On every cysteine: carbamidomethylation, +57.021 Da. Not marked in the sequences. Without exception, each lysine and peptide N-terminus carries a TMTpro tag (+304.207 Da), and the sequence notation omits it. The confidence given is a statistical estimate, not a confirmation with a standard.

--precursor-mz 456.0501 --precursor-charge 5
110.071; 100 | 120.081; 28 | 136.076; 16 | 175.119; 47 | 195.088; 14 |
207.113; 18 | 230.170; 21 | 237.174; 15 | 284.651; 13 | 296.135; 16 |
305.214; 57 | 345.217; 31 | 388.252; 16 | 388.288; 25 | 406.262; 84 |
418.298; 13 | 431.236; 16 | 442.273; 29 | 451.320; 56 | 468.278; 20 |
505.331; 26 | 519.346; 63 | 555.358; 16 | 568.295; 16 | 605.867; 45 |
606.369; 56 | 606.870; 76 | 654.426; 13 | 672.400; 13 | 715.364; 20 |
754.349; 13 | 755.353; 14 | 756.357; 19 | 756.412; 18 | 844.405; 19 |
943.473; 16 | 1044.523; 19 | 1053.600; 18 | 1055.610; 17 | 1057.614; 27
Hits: {"TIAPTGHLHTVEFHQQR": 0.99}
Calculated mass: 2275.2146 Da
Backbone bonds with an ion: 9 of 16
Protein match: tRNA (adenine(58)-N(1))-methyltransferase catalytic subunit TRMT61A (TRMT61A, Q96FX7)
Location: 124-140
Species: Homo sapiens
Precursor neutral mass: 2275.214 Da
Peak annotations: 110.071 is Imm-H | 120.081 is Imm-F | 175.119 is y1 | 284.651 is y4^2 | 296.135 is internal TGH | 305.214 is cleaved tag | 406.262 is b1 | 431.236 is y3 | 519.346 is b2 | 568.295 is y4 | 715.364 is y5 | 844.405 is y6 | 943.473 is y7 | 1044.523 is y8

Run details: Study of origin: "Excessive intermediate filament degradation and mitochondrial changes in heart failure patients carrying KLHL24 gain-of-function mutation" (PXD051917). Sample organism: Homo sapiens. The study asks how a gain-of-function mutation in the ubiquitin ligase adaptor KLHL24 causes heart failure. It compares patient-derived induced pluripotent stem cell cardiomyocytes carrying the mutation with gene-repaired isogenic controls by TMT proteomics, and patient left ventricle tissue with control tissue by label-free proteomics. Digestion enzyme: trypsin. Instrument: Orbitrap Exploris 480; fragmentation: HCD.